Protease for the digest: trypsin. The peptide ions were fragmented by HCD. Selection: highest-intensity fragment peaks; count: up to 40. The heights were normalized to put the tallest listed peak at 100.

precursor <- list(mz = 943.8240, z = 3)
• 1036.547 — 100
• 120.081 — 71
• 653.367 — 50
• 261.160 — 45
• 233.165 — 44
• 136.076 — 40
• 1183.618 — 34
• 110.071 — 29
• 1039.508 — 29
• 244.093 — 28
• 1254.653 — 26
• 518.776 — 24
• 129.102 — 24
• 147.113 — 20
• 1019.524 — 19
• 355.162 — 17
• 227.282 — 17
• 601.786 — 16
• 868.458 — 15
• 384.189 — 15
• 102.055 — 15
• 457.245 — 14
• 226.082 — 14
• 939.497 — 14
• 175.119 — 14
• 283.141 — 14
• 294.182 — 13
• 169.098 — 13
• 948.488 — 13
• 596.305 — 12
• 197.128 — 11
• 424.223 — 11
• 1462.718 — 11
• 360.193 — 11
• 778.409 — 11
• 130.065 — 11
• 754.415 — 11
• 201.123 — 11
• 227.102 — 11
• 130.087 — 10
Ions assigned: y1 (147.113), y2 (294.182), y3 (457.245), y5 (653.367), y6 (754.415), y7 (868.458), y8 (939.497), y9 (1036.547), y9++ (518.776), y10 (1183.618), y11 (1254.653), b2 (261.160), b3 (424.223), b8 (948.488), b9 (1019.524), b13 (1462.718), y1-H2O (129.102), y1-NH3 (130.087), a2 (233.165), int PA (169.098), int PV (197.128), int TV (201.123), int NE-H2O (226.082), int PE (227.102), int NE (244.093), int PAN (283.141), int PEQ (355.162), int PVY (360.193), int PANT (384.189), int PEQGIA (596.305), imm E (102.055), imm F (120.081), imm Y (136.076)
Match: FIYPEQGIATVNEIAFPANTPVYFK
Confidence: almost certain
Also possible: none
Mods: none; Precursor error: +2.7 ppm; Explained intensity: 86%; Observed mass: 2828.450 Da; Cleavage: one end was not made by the enzyme